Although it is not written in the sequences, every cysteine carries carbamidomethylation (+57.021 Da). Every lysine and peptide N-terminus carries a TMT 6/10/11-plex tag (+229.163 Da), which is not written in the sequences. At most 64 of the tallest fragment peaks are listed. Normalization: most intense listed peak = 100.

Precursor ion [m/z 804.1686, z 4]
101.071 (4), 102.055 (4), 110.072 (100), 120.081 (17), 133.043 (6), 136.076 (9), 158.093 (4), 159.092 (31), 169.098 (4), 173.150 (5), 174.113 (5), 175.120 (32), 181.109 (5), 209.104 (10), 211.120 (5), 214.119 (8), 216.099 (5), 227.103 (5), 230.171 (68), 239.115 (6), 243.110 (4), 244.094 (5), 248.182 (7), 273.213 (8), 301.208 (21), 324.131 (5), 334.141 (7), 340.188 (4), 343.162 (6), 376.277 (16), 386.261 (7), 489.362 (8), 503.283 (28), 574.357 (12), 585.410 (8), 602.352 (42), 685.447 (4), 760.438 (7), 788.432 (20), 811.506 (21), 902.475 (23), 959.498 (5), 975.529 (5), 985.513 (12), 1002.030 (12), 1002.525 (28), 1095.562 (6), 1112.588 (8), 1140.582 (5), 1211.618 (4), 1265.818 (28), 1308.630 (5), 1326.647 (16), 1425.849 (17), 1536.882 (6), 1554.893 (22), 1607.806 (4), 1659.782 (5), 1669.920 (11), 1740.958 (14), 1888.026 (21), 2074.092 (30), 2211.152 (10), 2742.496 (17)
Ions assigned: 175.120 y1+ +R, 585.410 y5+, 811.506 y7+ +PE, 1265.818 y9+ +PK, 1425.849 y10+ +C, 1554.893 y11+ +E, 1669.920 y12+ +D, 1740.958 y13+ +A, 1888.026 y14+ +F, 1002.030 y15++ +D, 2074.092 y16+ +A, 2211.152 y17+ +H, 301.208 b1+ +A, 503.283 b2+ +W(ox), 602.352 b3+ +V, 788.432 b4+ +W, 902.475 b5+ +N, 1140.582 b7+ +TH, 1211.618 b8+ +A, 1326.647 b9+ +D, 1659.782 b12+ +FAD, 158.093 y1-NH3+, 1536.882 y11-H2O+, 985.513 b6-H2O+, 1308.630 b9-H2O+, 273.213 a1+, 574.357 a3+, 760.438 a4+, 1112.588 a7+, 181.109 int. HA-CO, 209.104 int. HA, 211.120 int. TH-CO, 216.099 int. NT, 227.103 int. PE, 239.115 int. TH, 324.131 int. HAD, 334.141 int. ADF, 340.188 int. PEL, 102.055 imm E, 110.072 imm H, 120.081 imm F, 133.043 imm C(cam), 159.092 imm W, 230.171 cleaved tag
Proposed sequence: AW(ox)VWNTHADFADECPKPELLAIR
Confidence in the match: high, 90%
Mods: oxidation on W2 | Elemental formula: C141[13C]8H223N35[15N]2O40S | Calculated monoisotopic mass: 3212.6483 Da | Matched intensity: 82% | Bonds covered: 17 of 22 | Protein: Ran-specific GTPase-activating protein (RANBP1, P43487) | Residues: 119-141 | Observed mass: 3212.645 Da | Stretches of unproven order: P15-K16, P17-E18, L19-I22

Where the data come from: Sample origin: Homo sapiens. Sample conditions: strain: iPSC line with NKX2-1 GFP and SFTPC tdTomato reporters; material: iPSC-derived alveolar epithelial type 2 cells; genotype: doxycycline-inducible KRAS G12D in AAVS1; extract: whole proteome; tmt mix: doxycycline vs vehicle. Proteolysis was carried out with trypsin. The instrument used was Q Exactive HF-X. Fragments with a clear isotope pattern were recalculated as singly charged ions.